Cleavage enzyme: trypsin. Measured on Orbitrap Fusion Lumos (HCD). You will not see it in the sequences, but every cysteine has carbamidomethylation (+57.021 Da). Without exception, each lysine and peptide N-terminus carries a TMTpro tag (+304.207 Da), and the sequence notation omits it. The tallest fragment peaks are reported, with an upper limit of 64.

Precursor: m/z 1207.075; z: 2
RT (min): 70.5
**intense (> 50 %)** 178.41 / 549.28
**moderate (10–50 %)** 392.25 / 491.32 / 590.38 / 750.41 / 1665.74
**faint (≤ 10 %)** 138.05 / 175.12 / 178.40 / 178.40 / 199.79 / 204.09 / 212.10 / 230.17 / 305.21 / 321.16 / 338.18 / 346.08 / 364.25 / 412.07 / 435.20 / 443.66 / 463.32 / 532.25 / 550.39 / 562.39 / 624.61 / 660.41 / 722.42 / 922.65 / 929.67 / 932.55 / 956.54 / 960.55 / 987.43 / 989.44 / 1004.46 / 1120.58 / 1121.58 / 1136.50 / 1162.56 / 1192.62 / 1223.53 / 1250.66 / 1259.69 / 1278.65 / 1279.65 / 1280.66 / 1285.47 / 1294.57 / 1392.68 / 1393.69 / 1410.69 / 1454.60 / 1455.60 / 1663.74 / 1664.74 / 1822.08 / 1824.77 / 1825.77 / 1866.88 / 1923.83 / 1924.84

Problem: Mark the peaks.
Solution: 175.12 (y1); 212.10 (internal PN); 305.21 (tag ion); 321.16 (y2-NH3); 338.18 (y2); 364.25 (a1); 392.25 (b1); 435.20 (y3-NH3); 463.32 (a2); 491.32 (b2); 532.25 (y4-NH3); 549.28 (y4); 562.39 (a3); 590.38 (b3); 722.42 (a4); 750.41 (b4); 932.55 (a6); 960.55 (b6); 987.43 (y8-NH3); 1004.46 (y8); 1120.58 (b7); 1250.66 (a9); 1278.65 (b9); 1279.65 (b9 isotope); 1280.66 (b9 2nd isotope); 1663.74 (y14)

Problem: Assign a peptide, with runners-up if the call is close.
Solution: SVVCPICASMPWGDPNYR [0.99]

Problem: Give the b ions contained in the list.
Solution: b1, b2, b3, b4, b6, b7 and b9.

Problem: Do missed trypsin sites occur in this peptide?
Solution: Missed cleavages: none.